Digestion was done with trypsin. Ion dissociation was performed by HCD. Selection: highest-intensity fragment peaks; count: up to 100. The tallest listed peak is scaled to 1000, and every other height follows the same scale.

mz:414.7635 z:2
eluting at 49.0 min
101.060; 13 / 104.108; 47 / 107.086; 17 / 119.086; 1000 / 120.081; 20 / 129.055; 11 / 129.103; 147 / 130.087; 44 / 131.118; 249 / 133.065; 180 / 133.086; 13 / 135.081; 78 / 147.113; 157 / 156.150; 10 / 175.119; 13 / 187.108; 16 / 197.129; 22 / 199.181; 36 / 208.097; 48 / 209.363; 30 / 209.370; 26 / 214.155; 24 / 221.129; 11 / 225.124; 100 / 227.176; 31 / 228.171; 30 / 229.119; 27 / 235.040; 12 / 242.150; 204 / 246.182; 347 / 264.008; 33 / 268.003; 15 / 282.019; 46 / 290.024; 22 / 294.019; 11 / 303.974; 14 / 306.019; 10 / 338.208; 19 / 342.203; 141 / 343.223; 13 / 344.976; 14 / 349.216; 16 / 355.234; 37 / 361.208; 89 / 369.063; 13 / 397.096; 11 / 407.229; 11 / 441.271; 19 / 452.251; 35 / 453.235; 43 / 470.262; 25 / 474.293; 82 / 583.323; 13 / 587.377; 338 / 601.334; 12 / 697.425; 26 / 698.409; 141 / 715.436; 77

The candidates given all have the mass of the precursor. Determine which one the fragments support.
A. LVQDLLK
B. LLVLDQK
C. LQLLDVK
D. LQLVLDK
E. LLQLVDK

C, that is, LQLLDVK. How many b and y ions match? 2 for A, 3 for B, 8 for C, 6 for D and 6 for E.

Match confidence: 99%
Ion assignments: 129.10 y1-H2O, 130.09 y1-NH3, 147.11 y1, 214.16 a2, 225.12 b2-NH3, 228.17 y2-H2O, 242.15 b2, 246.18 y2, 338.21 b3-NH3, 342.20 internal LLD, 349.22 y6-H2O 2+, 355.23 b3, 361.21 y3, 441.27 internal LLDV, 470.26 internal QLLD, 474.29 y4, 587.38 y5, 697.43 y6-H2O, 698.41 y6-NH3, 715.44 y6